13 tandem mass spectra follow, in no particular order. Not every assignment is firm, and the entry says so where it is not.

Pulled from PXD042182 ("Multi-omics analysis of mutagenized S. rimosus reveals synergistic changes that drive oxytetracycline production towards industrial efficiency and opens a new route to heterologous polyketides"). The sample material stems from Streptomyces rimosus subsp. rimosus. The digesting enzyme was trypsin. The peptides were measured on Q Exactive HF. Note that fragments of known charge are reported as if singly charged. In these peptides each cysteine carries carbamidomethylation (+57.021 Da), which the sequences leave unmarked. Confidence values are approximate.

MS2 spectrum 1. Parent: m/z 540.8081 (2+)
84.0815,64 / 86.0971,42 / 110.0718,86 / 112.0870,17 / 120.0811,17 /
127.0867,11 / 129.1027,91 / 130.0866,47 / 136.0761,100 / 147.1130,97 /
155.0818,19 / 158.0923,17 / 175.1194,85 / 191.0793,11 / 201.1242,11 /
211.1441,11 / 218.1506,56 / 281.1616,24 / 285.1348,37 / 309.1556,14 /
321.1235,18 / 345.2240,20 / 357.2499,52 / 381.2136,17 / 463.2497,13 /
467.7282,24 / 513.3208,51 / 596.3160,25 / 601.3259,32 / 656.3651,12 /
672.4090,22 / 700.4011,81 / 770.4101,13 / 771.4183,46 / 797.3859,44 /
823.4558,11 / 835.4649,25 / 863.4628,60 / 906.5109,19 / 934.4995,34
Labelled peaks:
m/z 147.1130: y1
m/z 218.1506: y2
m/z 381.2136: y3
m/z 823.4558: y7
m/z 601.3259: b5
m/z 700.4011: b6
m/z 863.4628: b7
m/z 934.4995: b8
m/z 129.1027: y1-H2O
m/z 130.0866: y1-NH3
m/z 201.1242: y2-NH3
m/z 672.4090: a6
m/z 835.4649: a7
m/z 906.5109: a8
m/z 84.0815: immonium K-NH3
m/z 86.0971: immonium L/I
m/z 112.0870: immonium R-NH3
m/z 136.0761: immonium Y
Assignment: TRIETVYAK
Reliability: high
Theoretical neutral mass: 1079.5975 Da
Cleavages seen: 5 of 8
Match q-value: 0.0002
Measured neutral mass: 1079.602 Da
Order not fixed by the main ion series: T1-R2, I3-T5

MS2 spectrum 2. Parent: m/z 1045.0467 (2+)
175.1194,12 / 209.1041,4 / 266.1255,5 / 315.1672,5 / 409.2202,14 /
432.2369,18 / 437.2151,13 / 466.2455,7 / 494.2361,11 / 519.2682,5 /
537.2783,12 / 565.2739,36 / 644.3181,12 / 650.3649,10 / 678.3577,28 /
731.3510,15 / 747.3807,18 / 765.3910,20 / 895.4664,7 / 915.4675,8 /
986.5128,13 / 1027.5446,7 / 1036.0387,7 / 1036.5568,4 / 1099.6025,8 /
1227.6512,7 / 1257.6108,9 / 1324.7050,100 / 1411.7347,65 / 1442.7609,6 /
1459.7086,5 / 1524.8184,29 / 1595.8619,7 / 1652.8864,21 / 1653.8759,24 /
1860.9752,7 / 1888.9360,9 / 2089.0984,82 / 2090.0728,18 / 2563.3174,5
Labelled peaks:
m/z 175.1194: y1
m/z 432.2369: y3
m/z 644.3181: y5
m/z 731.3510: y6
m/z 915.4675: y8
m/z 986.5128: y9
m/z 1099.6025: y10
m/z 1227.6512: y12
m/z 1324.7050: y13
m/z 1411.7347: y14
m/z 1524.8184: y15
m/z 1595.8619: y16
m/z 1652.8864: y17
m/z 895.4664: y18²⁺
m/z 1860.9752: y19
m/z 437.2151: b4
m/z 494.2361: b5
m/z 565.2739: b6
m/z 678.3577: b7
m/z 765.3910: b8
m/z 747.3807: b8-H2O
m/z 409.2202: a4
m/z 466.2455: a5
m/z 537.2783: a6
m/z 650.3649: a7
m/z 1036.0387: p-H2O²⁺
m/z 2089.0984: p
m/z 209.1041: AH internal
m/z 266.1255: AHG internal
m/z 1653.8759: y17+i
Assignment: LDAHGALSPGALAALSPDAWR
Reliability: high
Theoretical neutral mass: 2088.0752 Da
Cleavages seen: 15 of 20
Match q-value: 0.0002
Measured neutral mass: 2088.079 Da
Order not fixed by the main ion series: L1-D2, G10-A11, A14-L15, P17-D18, A19-W20

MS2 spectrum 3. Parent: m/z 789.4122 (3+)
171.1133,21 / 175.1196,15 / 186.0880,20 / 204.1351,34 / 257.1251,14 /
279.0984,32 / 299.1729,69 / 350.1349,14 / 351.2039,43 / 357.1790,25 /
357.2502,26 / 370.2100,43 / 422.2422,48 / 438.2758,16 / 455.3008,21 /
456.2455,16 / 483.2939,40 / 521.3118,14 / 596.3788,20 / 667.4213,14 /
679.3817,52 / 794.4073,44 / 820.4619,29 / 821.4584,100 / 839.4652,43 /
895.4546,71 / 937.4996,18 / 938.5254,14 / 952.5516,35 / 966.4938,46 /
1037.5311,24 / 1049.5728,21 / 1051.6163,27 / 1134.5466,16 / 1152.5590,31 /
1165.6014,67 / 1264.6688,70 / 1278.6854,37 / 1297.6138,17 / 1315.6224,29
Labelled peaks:
m/z 204.1351: y2
m/z 351.2039: y3
m/z 422.2422: y4
m/z 521.3118: y5
m/z 679.3817: y7
m/z 794.4073: y8
m/z 895.4546: y9
m/z 966.4938: y10
m/z 1037.5311: y11
m/z 1152.5590: y12
m/z 1315.6224: y13
m/z 171.1133: b2
m/z 299.1729: b3
m/z 370.2100: b4
m/z 483.2939: b5
m/z 596.3788: b6
m/z 667.4213: b7
m/z 839.4652: b9
m/z 952.5516: b10
m/z 1051.6163: b11
m/z 1134.5466: y12-H2O
m/z 1297.6138: y13-H2O
m/z 821.4584: b9-H2O
m/z 455.3008: a5
m/z 186.0880: GQ internal
m/z 257.1251: GQA internal
m/z 279.0984: YD internal
m/z 350.1349: YDA internal
m/z 357.1790: IAGD internal
Assignment: LGQAIIAGDLVYDAATDGTVAFGK
Reliability: high
Theoretical neutral mass: 2365.2165 Da
Cleavages seen: 19 of 23
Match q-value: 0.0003
Measured neutral mass: 2365.215 Da
Order not fixed by the main ion series: L1-G2, G8-D9, G18-T19, G23-K24

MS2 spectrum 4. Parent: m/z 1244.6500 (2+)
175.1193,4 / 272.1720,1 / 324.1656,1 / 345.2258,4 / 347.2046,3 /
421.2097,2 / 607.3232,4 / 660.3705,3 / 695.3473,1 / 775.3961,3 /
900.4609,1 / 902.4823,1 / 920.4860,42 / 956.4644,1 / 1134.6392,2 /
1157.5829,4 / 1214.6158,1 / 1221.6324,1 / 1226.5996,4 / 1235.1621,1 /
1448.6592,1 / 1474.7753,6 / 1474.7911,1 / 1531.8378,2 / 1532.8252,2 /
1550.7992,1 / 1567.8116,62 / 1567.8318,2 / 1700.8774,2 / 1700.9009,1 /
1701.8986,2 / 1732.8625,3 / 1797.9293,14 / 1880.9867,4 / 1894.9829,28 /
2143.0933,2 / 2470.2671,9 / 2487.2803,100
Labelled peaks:
m/z 175.1193: y1
m/z 345.2258: y3
m/z 1797.9293: b18
m/z 1157.5829: b24²⁺
Assignment: IASTRGLEGASLRDVAAEAGMSLGR
Reliability: low
Other possibilities: ALAVAYVHGLGPRPEHPDFDAVR selected as M+1 - very low
Measured neutral mass: 2487.285 Da

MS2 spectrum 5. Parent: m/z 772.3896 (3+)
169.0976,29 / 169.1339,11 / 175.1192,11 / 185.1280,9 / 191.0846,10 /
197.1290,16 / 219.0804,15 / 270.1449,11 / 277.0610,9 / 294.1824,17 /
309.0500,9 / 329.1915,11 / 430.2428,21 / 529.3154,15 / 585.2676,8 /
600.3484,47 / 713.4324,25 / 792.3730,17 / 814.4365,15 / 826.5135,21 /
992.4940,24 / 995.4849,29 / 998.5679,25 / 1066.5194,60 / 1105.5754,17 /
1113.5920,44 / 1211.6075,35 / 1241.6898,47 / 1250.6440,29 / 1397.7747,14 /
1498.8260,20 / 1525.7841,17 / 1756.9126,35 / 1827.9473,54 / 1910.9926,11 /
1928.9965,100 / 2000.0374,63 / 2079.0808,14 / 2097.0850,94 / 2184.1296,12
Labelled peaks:
m/z 175.1192: y1
m/z 329.1915: y3
m/z 430.2428: y4
m/z 529.3154: y5
m/z 600.3484: y6
m/z 713.4324: y7
m/z 826.5135: y8
m/z 998.5679: y10
m/z 1113.5920: y11
m/z 1241.6898: y12
m/z 1397.7747: y14
m/z 1498.8260: y15
m/z 814.4365: y16²⁺
m/z 1756.9126: y17
m/z 1827.9473: y18
m/z 1928.9965: y19
m/z 2000.0374: y20
m/z 2097.0850: y21
m/z 2184.1296: y22
m/z 219.0804: b2
m/z 1910.9926: y19-H2O
m/z 2079.0808: y21-H2O
m/z 191.0846: a2
m/z 169.0976: PA internal
m/z 185.1280: LA internal
m/z 270.1449: PAT internal
Assignment: MSPATAEETGVKDGDLLAVTGPR
Reliability: high
Theoretical neutral mass: 2314.1475 Da
Cleavages seen: 19 of 22
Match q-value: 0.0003
Measured neutral mass: 2314.147 Da
Order not fixed by the main ion series: G10-V11, G14-D15, G21-P22

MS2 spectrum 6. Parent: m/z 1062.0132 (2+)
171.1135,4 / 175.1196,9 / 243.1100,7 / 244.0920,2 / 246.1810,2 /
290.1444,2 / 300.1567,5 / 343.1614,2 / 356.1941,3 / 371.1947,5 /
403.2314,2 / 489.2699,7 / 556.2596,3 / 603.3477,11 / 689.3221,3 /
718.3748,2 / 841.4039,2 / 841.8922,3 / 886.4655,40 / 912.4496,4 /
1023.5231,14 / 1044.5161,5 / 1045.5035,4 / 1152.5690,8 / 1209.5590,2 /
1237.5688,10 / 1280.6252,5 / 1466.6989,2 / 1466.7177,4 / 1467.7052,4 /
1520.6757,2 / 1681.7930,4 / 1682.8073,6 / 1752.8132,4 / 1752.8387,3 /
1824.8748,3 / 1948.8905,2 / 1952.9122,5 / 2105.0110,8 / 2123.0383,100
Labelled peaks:
m/z 175.1196: y1
m/z 290.1444: y2
m/z 403.2314: y3
m/z 603.3477: y5
m/z 718.3748: y6
m/z 886.4655: y8
m/z 1023.5231: y9
m/z 1152.5690: y10
m/z 1280.6252: y11
m/z 1466.6989: y12
m/z 1681.7930: y15
m/z 841.4039: y15²⁺
m/z 1752.8387: y16
m/z 912.4496: y17²⁺
m/z 1952.9122: y18
m/z 171.1135: b2
m/z 300.1567: b3
m/z 371.1947: b4
m/z 1237.5688: b12
m/z 1520.6757: b15
m/z 1948.8905: b19
m/z 1682.8073: y15+i
Assignment: AVEAAGGTWQEHPADTVIDR
Reliability: high
Theoretical neutral mass: 2122.0079 Da
Cleavages seen: 14 of 19
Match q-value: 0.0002
Measured neutral mass: 2122.012 Da
Order not fixed by the main ion series: A1-V2, G6-T8, P13-A14, T16-V17

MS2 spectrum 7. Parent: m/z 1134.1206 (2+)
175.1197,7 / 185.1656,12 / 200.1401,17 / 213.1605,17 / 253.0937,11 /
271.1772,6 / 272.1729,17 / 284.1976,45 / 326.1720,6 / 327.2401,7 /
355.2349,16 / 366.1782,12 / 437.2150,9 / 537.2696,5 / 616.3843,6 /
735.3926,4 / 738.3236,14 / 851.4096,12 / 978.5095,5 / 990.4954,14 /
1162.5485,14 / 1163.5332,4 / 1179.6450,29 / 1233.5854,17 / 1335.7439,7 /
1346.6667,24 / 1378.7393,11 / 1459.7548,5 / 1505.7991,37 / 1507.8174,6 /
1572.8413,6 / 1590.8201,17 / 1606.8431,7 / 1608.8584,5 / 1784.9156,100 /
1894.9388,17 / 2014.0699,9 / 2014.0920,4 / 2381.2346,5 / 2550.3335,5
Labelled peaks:
m/z 990.4954: y8
m/z 1162.5485: y10
m/z 1233.5854: y11
m/z 1346.6667: y12
m/z 1459.7548: y13
m/z 1572.8413: y14
m/z 1784.9156: y16
m/z 213.1605: b2
m/z 284.1976: b3
m/z 355.2349: b4
m/z 185.1656: a2
m/z 327.2401: a4
m/z 200.1401: AK internal
m/z 271.1772: AAK internal
m/z 326.1720: PDL internal
Assignment: VIAAKPDLILAGDMQDEQVLK
Reliability: high
Theoretical neutral mass: 2266.2243 Da
Cleavages seen: 10 of 20
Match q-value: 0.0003
Measured neutral mass: 2266.227 Da
Order not fixed by the main ion series: V1-I2, P6-D7, G12-D13, M14-K21

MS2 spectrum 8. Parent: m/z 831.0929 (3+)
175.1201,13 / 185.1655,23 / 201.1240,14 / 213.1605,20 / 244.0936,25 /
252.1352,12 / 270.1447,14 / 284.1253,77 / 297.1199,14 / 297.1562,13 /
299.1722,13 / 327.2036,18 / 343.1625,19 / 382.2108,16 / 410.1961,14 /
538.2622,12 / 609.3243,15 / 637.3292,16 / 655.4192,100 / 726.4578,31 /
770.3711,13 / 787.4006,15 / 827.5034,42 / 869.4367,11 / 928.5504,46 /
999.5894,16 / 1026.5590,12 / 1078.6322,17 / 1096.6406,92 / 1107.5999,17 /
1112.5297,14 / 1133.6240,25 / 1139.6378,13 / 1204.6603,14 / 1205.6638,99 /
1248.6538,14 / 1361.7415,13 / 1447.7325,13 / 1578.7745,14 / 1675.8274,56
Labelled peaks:
m/z 655.4192: y7
m/z 726.4578: y8
m/z 827.5034: y9
m/z 928.5504: y10
m/z 999.5894: y11
m/z 1096.6406: y12
m/z 770.3711: b7
m/z 869.4367: b8
m/z 1112.5297: b11
m/z 1078.6322: y12-H2O
m/z 1361.7415: y15-H2O
m/z 297.1199: b3-H2O
m/z 538.2622: b5-H2O
m/z 637.3292: b6-H2O
m/z 185.1655: LV-CO internal
m/z 213.1605: LV internal
m/z 244.0936: AGD internal
m/z 252.1352: PAT-H2O internal
m/z 270.1447: PAT internal
m/z 284.1253: DPA internal
m/z 297.1562: APAG internal
m/z 299.1722: QGL internal
m/z 343.1625: QVD internal
Assignment: EQGLQVDVAGDPADPATTAPAGALVK
Reliability: fairly high
Theoretical neutral mass: 2490.2602 Da
Cleavages seen: 9 of 25
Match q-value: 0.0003
Measured neutral mass: 2490.257 Da
Order not fixed by the main ion series: E1-D7, A9-D11, P12-D14, P20-K26

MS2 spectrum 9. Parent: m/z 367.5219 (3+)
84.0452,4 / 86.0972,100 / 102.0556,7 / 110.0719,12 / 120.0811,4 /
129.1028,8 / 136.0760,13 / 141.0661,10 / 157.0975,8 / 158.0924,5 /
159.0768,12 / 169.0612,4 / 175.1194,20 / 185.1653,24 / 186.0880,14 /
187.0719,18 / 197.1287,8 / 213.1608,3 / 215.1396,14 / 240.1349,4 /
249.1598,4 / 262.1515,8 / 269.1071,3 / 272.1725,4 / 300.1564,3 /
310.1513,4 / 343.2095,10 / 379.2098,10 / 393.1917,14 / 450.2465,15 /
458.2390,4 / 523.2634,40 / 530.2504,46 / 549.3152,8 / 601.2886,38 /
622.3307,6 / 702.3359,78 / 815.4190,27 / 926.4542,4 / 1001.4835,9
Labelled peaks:
m/z 175.1194: y1
m/z 262.1515: y2
m/z 393.1917: y3
m/z 530.2504: y4
m/z 601.2886: y5
m/z 702.3359: y6
m/z 815.4190: y7
m/z 1001.4835: y9
m/z 157.0975: b2
m/z 158.0924: y1-NH3
m/z 129.1028: a2
m/z 159.0768: GE-CO internal
m/z 169.0612: GE-H2O internal
m/z 187.0719: GE internal
m/z 197.1287: IT-H2O internal
m/z 215.1396: IT internal
m/z 269.1071: HM internal
m/z 300.1564: GEI internal
m/z 310.1513: TAH internal
m/z 84.0452: immonium E-H2O
m/z 86.0972: immonium L/I
m/z 102.0556: immonium E
m/z 110.0719: immonium H
Assignment: VGEITAHMSR
Reliability: high
Theoretical neutral mass: 1099.5444 Da
Cleavages seen: 9 of 9
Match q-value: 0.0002
Measured neutral mass: 1099.544 Da
Order not fixed by the main ion series: none

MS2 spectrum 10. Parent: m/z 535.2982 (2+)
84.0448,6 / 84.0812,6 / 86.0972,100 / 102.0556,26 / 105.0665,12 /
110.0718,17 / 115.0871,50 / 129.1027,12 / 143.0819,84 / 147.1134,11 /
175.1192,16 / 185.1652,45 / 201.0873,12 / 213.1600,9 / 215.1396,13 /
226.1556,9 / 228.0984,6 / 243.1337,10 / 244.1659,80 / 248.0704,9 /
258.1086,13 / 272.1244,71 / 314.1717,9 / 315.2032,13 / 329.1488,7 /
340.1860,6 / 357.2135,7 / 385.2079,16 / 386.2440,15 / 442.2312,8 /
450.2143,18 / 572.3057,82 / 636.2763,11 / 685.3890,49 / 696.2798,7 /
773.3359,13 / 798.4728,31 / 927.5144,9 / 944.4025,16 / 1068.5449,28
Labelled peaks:
m/z 147.1134: y1
m/z 244.1659: y2
m/z 315.2032: y3
m/z 386.2440: y4
m/z 572.3057: y6
m/z 685.3890: y7
m/z 798.4728: y8
m/z 927.5144: y9
m/z 143.0819: b2
m/z 272.1244: b3
m/z 385.2079: b4
m/z 129.1027: y1-H2O
m/z 226.1556: y2-H2O
m/z 115.0871: a2
m/z 357.2135: a4
m/z 201.0873: AE internal
m/z 215.1396: EL-CO internal
m/z 243.1337: EL internal
m/z 258.1086: GEA internal
m/z 314.1717: AEL internal
m/z 329.1488: GEAA internal
m/z 84.0448: immonium E-H2O
m/z 84.0812: immonium K-NH3
m/z 86.0972: immonium L/I
m/z 102.0556: immonium E
Assignment: AAELLGEAAPK
Reliability: high
Theoretical neutral mass: 1068.5815 Da
Cleavages seen: 8 of 10
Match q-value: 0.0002
Measured neutral mass: 1068.582 Da
Order not fixed by the main ion series: G6-E7

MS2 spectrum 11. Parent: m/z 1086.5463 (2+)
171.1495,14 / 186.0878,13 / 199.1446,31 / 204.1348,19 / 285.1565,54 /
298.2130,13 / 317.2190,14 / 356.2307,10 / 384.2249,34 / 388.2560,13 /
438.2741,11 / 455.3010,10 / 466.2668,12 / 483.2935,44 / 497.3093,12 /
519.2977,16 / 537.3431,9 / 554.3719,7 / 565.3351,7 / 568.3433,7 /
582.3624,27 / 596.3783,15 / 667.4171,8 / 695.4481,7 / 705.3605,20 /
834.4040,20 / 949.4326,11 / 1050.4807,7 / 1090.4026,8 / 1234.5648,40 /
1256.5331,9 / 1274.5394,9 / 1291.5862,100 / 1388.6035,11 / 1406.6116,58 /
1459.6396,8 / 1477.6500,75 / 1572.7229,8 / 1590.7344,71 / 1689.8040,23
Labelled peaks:
m/z 204.1348: y2
m/z 317.2190: y3
m/z 388.2560: y4
m/z 519.2977: y5
m/z 705.3605: y7
m/z 834.4040: y8
m/z 949.4326: y9
m/z 1050.4807: y10
m/z 1234.5648: y12
m/z 1291.5862: y13
m/z 1406.6116: y14
m/z 1477.6500: y15
m/z 1590.7344: y16
m/z 1689.8040: y17
m/z 199.1446: b2
m/z 298.2130: b3
m/z 483.2935: b5
m/z 582.3624: b6
m/z 695.4481: b7
m/z 1388.6035: y14-H2O
m/z 1459.6396: y15-H2O
m/z 1572.7229: y16-H2O
m/z 466.2668: b5-NH3
m/z 565.3351: b6-NH3
m/z 171.1495: a2
m/z 455.3010: a5
m/z 186.0878: GQ internal
m/z 285.1565: VGQ internal
m/z 384.2249: VVGQ internal
Assignment: VVVGQVLADGPSTDEGEMALGK
Reliability: high
Theoretical neutral mass: 2171.0780 Da
Cleavages seen: 16 of 21
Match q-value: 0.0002
Measured neutral mass: 2171.078 Da
Order not fixed by the main ion series: G4-Q5, P11-S12, G16-E17, G21-K22

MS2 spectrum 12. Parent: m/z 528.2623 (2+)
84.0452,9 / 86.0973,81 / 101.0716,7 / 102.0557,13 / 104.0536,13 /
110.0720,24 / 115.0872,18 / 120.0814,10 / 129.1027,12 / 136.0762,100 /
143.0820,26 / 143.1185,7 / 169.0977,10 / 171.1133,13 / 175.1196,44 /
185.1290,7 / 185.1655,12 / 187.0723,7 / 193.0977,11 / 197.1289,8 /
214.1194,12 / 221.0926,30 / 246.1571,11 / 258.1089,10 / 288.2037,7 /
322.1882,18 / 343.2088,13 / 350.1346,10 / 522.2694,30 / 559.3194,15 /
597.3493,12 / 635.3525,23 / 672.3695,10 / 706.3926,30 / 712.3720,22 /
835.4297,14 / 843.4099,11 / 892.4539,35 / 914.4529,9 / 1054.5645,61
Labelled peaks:
m/z 175.1196: y1
m/z 322.1882: y2
m/z 522.2694: y4
m/z 635.3525: y5
m/z 706.3926: y6
m/z 835.4297: y7
m/z 892.4539: y8
m/z 221.0926: b2
m/z 350.1346: b3
m/z 193.0977: a2
m/z 185.1290: AL internal
m/z 187.0723: GE internal
m/z 258.1089: GEA internal
m/z 84.0452: immonium E-H2O
m/z 86.0973: immonium L/I
m/z 102.0557: immonium E
m/z 120.0814: immonium F
m/z 136.0762: immonium Y
Assignment: YGEALAEFR
Reliability: high
Theoretical neutral mass: 1054.5084 Da
Cleavages seen: 7 of 8
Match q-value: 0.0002
Measured neutral mass: 1054.510 Da
Order not fixed by the main ion series: A6-E7

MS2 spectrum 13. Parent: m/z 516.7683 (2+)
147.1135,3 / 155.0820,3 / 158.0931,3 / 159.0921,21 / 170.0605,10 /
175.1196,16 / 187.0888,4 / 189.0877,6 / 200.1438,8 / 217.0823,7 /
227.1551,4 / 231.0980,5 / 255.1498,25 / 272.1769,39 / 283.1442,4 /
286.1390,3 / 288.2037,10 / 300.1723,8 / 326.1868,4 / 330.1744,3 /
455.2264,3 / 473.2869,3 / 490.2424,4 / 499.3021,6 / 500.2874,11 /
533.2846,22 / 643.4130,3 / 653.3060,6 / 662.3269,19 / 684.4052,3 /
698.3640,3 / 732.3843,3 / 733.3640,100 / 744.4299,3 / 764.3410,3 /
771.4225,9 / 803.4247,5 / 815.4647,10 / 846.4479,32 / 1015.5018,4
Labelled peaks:
m/z 175.1196: y1
m/z 533.2846: y5
m/z 662.3269: y6
m/z 733.3640: y7
m/z 846.4479: y8
m/z 300.1723: b2
m/z 158.0931: y1-NH3
m/z 155.0820: GP internal
m/z 159.0921: immonium W
Assignment: WLAEFGGPR
Reliability: high
Theoretical neutral mass: 1031.5189 Da
Cleavages seen: 5 of 8
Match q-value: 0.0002
Measured neutral mass: 1031.522 Da
Order not fixed by the main ion series: F5-P8